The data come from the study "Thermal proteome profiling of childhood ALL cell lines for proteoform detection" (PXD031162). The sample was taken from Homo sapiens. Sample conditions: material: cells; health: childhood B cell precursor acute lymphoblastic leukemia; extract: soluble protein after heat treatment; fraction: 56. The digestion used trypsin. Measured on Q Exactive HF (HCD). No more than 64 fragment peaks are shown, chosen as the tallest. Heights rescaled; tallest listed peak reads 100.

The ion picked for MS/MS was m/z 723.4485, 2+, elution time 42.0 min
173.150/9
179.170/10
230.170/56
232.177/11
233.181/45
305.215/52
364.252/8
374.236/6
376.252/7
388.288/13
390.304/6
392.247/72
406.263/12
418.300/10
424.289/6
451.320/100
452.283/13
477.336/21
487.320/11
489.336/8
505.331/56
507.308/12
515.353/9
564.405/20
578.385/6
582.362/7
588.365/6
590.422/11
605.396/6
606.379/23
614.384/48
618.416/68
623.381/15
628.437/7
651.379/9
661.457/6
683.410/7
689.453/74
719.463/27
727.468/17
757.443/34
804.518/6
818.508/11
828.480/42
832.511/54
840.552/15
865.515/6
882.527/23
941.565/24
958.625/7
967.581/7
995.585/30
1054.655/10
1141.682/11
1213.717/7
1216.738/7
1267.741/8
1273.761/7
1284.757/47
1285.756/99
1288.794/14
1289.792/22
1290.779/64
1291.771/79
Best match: [TMTpro]-SILAE[Methyl]YK[TMTpro] (fairly high)
Modifications: a TMTpro tag on the N-terminus, methylation on E5 and a TMTpro tag on K7 | Molecular formula: C55[13C]14H114N10[15N]4O18 | Calculated monoisotopic mass: 1444.8787 Da | Share of listed intensity explained: 45% | Bonds covered: 6 of 6 | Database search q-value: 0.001 | From protein: Developmentally-regulated GTP-binding protein 1 (DRG1, Q9Y295) | Location: 207-213 | Protein's organism: Homo sapiens | Measured neutral mass: 1444.882 Da
Peak assignments: 451.320 -> y1; 689.453 -> b4; 392.247 -> b1; 618.416 -> b3; 505.331 -> b2; 832.511 -> b5; 305.215 -> whole tag; 614.384 -> y2; 828.480 -> y4; 757.443 -> y3; 941.565 -> y5; 477.336 -> a2; 590.422 -> a3; 487.320 -> b2-H2O; 1054.655 -> y6; 364.252 -> a1; 804.518 -> a5; 661.457 -> a4